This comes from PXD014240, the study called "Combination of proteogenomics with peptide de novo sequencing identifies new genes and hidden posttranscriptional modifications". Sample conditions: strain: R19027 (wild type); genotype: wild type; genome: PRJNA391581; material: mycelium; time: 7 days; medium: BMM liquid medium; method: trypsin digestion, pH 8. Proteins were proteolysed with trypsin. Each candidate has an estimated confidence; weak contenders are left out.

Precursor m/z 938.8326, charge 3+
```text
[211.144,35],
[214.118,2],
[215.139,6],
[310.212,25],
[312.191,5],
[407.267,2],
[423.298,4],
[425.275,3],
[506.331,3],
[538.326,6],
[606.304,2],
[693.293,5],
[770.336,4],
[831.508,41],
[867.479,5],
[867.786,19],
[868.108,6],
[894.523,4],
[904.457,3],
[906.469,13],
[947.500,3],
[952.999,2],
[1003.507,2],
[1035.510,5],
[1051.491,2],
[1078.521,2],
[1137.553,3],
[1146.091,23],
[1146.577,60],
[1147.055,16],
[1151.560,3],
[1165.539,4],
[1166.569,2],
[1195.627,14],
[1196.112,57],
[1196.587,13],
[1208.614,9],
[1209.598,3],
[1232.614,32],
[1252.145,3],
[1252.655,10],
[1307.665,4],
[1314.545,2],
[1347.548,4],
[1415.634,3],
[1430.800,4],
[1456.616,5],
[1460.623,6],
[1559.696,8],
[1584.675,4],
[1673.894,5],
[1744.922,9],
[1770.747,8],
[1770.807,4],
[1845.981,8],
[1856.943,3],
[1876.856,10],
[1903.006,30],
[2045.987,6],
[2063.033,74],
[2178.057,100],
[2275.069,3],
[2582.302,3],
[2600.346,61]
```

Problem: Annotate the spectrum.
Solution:
831.508 y7
1430.800 y12
1673.894 y14 +NE
1744.922 y15 +A
1845.981 y16 +T
1903.006 y17 +G
2063.033 y18 +C[Carbamidomethyl]
2178.057 y19 +D
1252.145 y22 2+ +IVL
2600.346 y23 +P
215.139 b2 +TL
312.191 b3 +P
425.275 b4 +I
2045.987 y18-NH3
1137.553 y20-NH3 2+
407.267 b4-H2O
506.331 b5-H2O
211.144 internal LP
310.212 internal PIV
423.298 internal LPIV
538.326 internal PIVLD

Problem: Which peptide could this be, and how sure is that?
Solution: TLPIVLDC[Carbamidomethyl]GTANETNLRDPLYLGLR
ID confidence: firm

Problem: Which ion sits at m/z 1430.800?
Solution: Identity of m/z 1430.800: y12 - the last 12 residues (TNLRDPLYLGLR), charge 1+.

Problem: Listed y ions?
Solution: y7, y12, y14, y15, y16, y17, y18, y19, y22 and y23.

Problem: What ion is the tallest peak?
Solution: m/z 2178.057 = y19; the last 19 residues (DCGTANETNLRDPLYLGLR), charge 1+.